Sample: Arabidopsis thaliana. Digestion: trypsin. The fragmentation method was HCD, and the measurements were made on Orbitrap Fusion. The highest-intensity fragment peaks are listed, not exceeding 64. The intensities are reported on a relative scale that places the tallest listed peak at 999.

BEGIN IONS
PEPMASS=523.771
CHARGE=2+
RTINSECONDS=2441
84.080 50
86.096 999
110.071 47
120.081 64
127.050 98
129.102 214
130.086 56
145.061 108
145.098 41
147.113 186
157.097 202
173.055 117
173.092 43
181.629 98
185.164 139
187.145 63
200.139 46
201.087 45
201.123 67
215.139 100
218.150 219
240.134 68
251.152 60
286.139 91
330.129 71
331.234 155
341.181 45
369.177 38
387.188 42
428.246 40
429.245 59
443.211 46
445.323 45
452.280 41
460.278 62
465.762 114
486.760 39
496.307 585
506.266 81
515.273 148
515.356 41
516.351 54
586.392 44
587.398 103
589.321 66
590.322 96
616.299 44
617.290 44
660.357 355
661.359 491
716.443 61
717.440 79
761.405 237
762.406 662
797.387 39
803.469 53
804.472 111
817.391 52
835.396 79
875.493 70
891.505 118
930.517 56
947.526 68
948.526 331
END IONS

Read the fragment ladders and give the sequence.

Converting the precursor at m/z 523.771 (2+) to neutral mass gives 1045.527 Da.

y series from the C-terminal end, starting value H2O + H+ (19.018):
y1 147.113: +128.095 = K
y2 218.150: +71.037 = A
y3 331.234: +113.084 = L/I
y4 460.278: +129.044 = E
y5 589.321: +129.043 = E
y6 660.357: +71.036 = A
y7 761.405: +101.048 = T
Last y ion to whole peptide (MH+): 285.13 = a gap that fits E + R, or V + W (order open)

b ions read from the N-terminal end; the starting point is a proton (1.007):
b2 173.055: +172.048 = a gap that fits D + G (order open)
b3 286.139: +113.084 = L/I
b4 387.188: +101.049 = T

Combined: <172.048>LTAEELAK. These steps give only the mass of each gap. L is written for L/I.

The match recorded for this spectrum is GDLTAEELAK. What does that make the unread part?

Gap 172.048 -> GD (172.048)
Its calculated mass is 1045.529 Da, and the precursor gives 1045.527.

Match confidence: confident
Fragment matches:
y1: 147.113
y2: 218.150
y3: 331.234
y4: 460.278
y5: 589.321
y6: 660.357
y7: 761.405
b2: 173.055
b3: 286.139
b4: 387.188
y1-H2O: 129.102
y1-NH3: 130.086
y2-H2O: 200.139
y2-NH3: 201.123
b4-H2O: 369.177
a2: 145.061
int. AEE: 330.129
int. AEEL: 443.211
imm(K-NH3): 84.080
imm(L/I): 86.096